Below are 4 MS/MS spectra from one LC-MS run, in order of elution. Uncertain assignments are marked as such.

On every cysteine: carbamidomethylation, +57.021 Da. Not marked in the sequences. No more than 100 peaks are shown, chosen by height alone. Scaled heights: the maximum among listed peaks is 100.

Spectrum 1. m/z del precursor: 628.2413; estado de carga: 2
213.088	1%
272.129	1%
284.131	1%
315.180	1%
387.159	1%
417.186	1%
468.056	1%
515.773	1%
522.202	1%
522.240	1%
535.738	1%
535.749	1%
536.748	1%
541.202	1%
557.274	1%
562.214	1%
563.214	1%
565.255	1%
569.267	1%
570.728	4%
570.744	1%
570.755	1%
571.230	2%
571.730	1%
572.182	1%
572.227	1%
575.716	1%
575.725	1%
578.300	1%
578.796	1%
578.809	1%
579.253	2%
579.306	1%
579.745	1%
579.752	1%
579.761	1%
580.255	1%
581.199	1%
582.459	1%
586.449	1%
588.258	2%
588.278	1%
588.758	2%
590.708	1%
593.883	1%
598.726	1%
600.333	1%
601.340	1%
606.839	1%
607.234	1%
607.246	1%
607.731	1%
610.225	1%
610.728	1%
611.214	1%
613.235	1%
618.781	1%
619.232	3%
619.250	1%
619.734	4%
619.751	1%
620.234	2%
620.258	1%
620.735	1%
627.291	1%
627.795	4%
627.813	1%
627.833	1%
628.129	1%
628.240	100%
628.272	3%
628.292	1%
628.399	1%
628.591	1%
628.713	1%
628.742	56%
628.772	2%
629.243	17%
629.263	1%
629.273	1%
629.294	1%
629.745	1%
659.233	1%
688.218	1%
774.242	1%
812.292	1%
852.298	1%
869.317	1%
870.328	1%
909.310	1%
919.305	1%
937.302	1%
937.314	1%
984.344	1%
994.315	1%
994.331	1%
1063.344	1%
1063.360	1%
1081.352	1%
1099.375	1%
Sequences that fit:
- DRDGY[Phospho]SYGSR, probability 0.95
PTMs: phosphorylation on Y5
Explained intensity: 55%
Precursor neutral mass: 1254.468 Da
Labelled peaks: 628.240 = p++ | 570.728 = y9++ | 619.734 = p-NH3++ | 619.232 = p-H2O++ | 579.253 = p-H3PO4++ | 571.230 = y9++ M+1 | 620.234 = p-NH3++ M+1 | 869.317 = y7+ | 387.159 = b3+ | 984.344 = y8+ | 571.730 = y9++ M+2 | 569.267 = y5+ | 620.735 = p-NH3++ M+2 | 870.328 = y7+ M+1 | 994.331 = b8+ | 579.752 = p-H3PO4++ M+1 | 562.214 = y9-NH3++ | 580.255 = p-H3PO4++ M+2 | 909.310 = a7+ | 774.242 = b6+ | 1063.344 = b9-H2O+ | 1081.352 = b9+ | 852.298 = y7-NH3+ | 572.182 = int(RDGY[Phospho]) | 572.227 = y9++ M+3 | 919.305 = b7-H2O+ | 812.292 = y6+ | 937.314 = b7+

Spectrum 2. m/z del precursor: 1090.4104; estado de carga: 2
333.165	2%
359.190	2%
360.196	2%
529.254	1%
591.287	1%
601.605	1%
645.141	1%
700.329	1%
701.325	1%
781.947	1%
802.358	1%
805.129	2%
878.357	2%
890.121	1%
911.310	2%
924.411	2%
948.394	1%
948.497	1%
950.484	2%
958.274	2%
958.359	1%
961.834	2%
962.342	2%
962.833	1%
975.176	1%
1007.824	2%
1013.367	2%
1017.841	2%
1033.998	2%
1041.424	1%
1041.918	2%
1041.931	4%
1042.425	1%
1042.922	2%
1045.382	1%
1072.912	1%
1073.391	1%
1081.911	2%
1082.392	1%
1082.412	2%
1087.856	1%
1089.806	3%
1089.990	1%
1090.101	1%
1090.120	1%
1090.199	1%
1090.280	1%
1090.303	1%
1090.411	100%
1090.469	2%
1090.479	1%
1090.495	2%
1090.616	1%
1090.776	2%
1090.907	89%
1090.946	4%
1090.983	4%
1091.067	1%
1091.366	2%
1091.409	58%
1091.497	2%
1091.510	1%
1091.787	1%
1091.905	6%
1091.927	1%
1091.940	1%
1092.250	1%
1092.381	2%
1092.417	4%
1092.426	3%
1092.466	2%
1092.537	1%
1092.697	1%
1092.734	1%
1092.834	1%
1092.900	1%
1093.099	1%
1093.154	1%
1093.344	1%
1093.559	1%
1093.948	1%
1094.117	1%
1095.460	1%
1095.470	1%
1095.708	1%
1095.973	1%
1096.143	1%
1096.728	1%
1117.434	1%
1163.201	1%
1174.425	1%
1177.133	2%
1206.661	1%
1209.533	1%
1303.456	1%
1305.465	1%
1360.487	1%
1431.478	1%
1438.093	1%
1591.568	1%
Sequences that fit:
- TGVTSTSDS[Phospho]EEEGDDQEGEK, probability 0.75
- TGVTS[Phospho]TSDSEEEGDDQEGEK, probability 0.05
- anything else, probability 0.20
The doubt is over which residue is modified.
Precursor neutral mass: 2178.806 Da
Labelled peaks (top candidate): 1090.411 = p++ | 1082.412 = p-NH3++ M+1 | 359.190 = b4+ | 962.342 = y17++ M+1 | 911.310 = y16++ | 961.834 = y17++ | 1041.918 = p-H3PO4++ M+1 | 1081.911 = p-NH3++ | 1303.456 = b12+ | 1045.382 = b10+ | 1041.424 = p-H3PO4++ | 1360.487 = b13+ | 529.254 = b6-H2O+ | 1431.478 = y12+ | 1117.434 = y10-H2O+ | 1174.425 = b11+ | 1042.425 = p-H3PO4++ M+2

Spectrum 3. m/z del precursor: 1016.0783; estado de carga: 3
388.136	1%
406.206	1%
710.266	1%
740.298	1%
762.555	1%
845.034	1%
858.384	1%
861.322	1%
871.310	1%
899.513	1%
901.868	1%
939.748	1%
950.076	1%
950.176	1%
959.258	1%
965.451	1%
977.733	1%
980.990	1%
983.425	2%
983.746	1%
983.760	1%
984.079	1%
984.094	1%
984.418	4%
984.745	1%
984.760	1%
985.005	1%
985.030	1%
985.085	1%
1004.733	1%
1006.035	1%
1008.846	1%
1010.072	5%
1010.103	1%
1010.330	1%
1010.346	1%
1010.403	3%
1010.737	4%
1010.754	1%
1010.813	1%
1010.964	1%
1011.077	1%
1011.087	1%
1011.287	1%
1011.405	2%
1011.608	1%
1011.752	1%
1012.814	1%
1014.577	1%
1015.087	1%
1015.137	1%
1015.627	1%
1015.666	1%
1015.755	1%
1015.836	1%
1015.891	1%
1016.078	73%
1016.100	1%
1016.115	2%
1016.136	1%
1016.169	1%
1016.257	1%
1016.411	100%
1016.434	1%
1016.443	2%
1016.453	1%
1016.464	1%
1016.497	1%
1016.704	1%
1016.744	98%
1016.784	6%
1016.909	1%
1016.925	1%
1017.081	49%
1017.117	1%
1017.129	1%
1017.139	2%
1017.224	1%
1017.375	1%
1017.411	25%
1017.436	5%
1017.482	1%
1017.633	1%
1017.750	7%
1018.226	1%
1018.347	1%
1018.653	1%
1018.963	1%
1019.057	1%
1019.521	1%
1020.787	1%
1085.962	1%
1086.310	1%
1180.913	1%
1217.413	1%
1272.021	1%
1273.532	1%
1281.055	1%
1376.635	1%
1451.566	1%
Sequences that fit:
- EEEDKDDEEKPKIEDVGS[Phospho]DEEDDSGK, probability 0.50
- EEEDKDDEEKPKIEDVGSDEEDDS[Phospho]GK, probability 0.10
- anything else, probability 0.40
The doubt is over which residue is modified.
Precursor neutral mass: 3045.213 Da
Labelled peaks (top candidate): 1016.078 = p+++ | 1010.072 = p-H2O+++ | 983.425 = p-H3PO4+++ | 984.094 = p-H3PO4+++ M+2 | 1281.055 = y23-H3PO4++ | 1217.413 = y11+ | 1272.021 = b22-H3PO4++ | 983.760 = p-H3PO4+++ M+1 | 861.322 = b7+ | 388.136 = b3+

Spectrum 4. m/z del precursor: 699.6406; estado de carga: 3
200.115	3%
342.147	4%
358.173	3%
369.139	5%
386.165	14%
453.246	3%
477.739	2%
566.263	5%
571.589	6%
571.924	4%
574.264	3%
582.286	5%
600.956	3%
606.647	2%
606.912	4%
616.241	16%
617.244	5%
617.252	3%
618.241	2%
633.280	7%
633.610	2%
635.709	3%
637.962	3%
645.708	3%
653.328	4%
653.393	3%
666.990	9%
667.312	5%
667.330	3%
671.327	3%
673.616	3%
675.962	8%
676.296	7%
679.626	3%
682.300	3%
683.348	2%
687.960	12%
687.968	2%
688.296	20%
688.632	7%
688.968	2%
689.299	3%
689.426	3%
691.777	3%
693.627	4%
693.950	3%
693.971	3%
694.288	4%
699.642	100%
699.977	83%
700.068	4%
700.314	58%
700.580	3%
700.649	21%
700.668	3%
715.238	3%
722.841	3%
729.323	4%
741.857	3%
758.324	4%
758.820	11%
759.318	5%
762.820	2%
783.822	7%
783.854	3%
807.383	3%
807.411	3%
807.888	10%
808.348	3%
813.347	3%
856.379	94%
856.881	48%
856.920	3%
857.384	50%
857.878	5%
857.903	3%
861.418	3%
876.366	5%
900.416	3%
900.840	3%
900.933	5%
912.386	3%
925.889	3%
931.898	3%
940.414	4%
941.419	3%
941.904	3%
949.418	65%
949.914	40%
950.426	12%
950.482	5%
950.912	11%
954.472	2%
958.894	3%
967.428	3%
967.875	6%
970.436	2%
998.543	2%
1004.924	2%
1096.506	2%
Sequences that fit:
- AQGEPVAGHES[Phospho]PKIPY[Phospho]EK, probability 0.90
PTMs: phosphorylation on S11 and phosphorylation on Y16
Explained intensity: 72%
Precursor neutral mass: 2095.900 Da
Labelled peaks: 699.642 = p+++ | 856.379 = y14++ | 699.977 = p+++ M+1 | 949.418 = y16++ | 700.314 = p+++ M+2 | 857.384 = y14++ M+2 | 856.881 = y14++ M+1 | 949.914 = y16++ M+1 | 700.649 = p+++ M+3 | 616.241 = y4+ | 386.165 = b4+ | 666.990 = p-H3PO4+++ | 675.962 = y17+++ | 676.296 = y17+++ M+1 | 633.280 = y16+++ | 582.286 = b6+ | 857.878 = y14++ M+3 | 617.244 = y4+ M+1 | 369.139 = b4-NH3+ | 693.627 = p-H2O+++ | 758.324 = y12++ | 653.328 = b7+ | 940.414 = y16-H2O++ | 694.288 = y10++ | 729.323 = y5+ | 358.173 = a4+ | 807.383 = y14-H3PO4++ | 693.971 = p-NH3+++ | 912.386 = y15-NH3++ | 617.252 = y9-NH3++ | 900.416 = y16-H3PO4++ | 667.330 = p-H3PO4+++ M+1 | 954.472 = y7+ | 633.610 = y16+++ M+1 | 477.739 = y7++ | 1004.924 = y17-NH3++

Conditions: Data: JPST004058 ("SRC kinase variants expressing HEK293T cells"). The analysed material came from Homo sapiens. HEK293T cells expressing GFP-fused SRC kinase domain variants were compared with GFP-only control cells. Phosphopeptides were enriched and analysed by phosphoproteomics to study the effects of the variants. Recorded for this sample: strain: HEK293T; material: cell lysate; extract: TiO2 phosphopeptide enrichment. For digestion, trypsin was used.